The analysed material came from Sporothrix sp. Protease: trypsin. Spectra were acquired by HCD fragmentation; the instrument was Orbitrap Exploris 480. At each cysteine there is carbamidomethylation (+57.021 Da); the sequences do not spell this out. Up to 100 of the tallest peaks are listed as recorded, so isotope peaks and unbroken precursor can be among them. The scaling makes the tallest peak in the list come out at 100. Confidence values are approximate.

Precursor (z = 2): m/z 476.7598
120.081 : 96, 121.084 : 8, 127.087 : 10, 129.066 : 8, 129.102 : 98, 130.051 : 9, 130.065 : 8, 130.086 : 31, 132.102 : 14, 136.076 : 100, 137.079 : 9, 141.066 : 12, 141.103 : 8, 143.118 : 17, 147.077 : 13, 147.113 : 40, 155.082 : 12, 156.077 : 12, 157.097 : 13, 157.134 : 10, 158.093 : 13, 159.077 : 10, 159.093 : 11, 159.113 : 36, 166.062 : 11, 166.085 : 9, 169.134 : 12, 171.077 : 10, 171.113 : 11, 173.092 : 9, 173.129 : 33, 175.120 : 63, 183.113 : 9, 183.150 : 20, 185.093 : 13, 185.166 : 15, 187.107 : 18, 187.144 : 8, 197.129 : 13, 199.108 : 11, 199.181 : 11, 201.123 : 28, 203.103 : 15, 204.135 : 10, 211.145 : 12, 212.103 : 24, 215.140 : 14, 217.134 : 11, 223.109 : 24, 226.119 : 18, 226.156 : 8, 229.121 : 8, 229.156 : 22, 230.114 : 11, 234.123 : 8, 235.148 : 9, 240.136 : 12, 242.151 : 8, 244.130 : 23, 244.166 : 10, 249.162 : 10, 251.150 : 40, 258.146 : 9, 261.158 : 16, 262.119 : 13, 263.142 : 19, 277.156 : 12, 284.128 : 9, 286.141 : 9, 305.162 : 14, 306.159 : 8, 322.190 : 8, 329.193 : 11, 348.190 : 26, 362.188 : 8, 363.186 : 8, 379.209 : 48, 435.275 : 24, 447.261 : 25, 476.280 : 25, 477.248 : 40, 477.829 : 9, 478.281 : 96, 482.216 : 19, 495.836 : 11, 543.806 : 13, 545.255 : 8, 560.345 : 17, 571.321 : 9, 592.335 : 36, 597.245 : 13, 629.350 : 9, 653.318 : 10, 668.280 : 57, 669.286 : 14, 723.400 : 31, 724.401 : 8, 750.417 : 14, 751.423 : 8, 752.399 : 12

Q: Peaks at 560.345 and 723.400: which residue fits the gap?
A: The gap equals 163.055 and corresponds to tyrosine (Y), which has a residue mass of 163.063.

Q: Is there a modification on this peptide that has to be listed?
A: Yes. Modification(s): carbamylation on the N-terminus.

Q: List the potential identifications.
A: [+43.0058]-SVYLVSNK
How sure: probable
Other candidates: -

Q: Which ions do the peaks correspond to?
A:
147.113,y1
261.158,y2
348.190,y3
447.261,y4
560.345,y5
723.400,y6
230.114,b2
129.102,y1-H2O
130.086,y1-NH3
244.130,y2-NH3
212.103,b2-H2O
136.076,imm. Y
137.079,imm. Y 13C
724.401,y6 13C

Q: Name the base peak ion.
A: m/z 136.076 is due to imm. Y, that is, the immonium ion of tyrosine.

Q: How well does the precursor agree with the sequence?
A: Compared with the calculated m/z (476.7585), the error amounts to +2.6 ppm.

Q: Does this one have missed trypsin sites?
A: Count: 0.